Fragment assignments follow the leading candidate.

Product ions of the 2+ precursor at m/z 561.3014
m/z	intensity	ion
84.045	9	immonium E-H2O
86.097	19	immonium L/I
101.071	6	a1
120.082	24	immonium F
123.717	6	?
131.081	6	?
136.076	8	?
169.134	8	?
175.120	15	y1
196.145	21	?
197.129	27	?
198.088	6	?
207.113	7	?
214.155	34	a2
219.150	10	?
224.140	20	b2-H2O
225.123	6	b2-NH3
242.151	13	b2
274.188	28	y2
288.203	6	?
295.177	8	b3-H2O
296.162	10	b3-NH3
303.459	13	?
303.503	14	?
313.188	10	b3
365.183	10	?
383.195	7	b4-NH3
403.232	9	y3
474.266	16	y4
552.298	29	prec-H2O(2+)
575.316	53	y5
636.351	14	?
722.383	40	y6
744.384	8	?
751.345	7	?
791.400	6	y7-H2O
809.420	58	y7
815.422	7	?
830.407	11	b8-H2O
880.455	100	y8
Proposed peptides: {"QLASFTAEVR": 0.99}
Chemical formula: C49H80N14O16
Monoisotopic mass: 1120.5877 Da
Mass error: +0.5 ppm
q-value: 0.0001
Source protein: Drosophila dodeca-satellite protein 1 (Dp1, Q9U982)
Neutral mass: 1120.588 Da
Order not fixed by the main ion series: Q1-L2

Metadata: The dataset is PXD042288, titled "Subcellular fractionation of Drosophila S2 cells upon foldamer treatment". The biological source of the sample is Drosophila melanogaster. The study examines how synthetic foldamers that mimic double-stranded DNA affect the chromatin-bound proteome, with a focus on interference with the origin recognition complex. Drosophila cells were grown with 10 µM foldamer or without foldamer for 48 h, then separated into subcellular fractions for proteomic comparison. The sample: material: cultured cells; medium: Schneider's Drosophila medium; time: 48 h. Protease used: trypsin. Data were collected with HCD fragmentation on Q Exactive HF.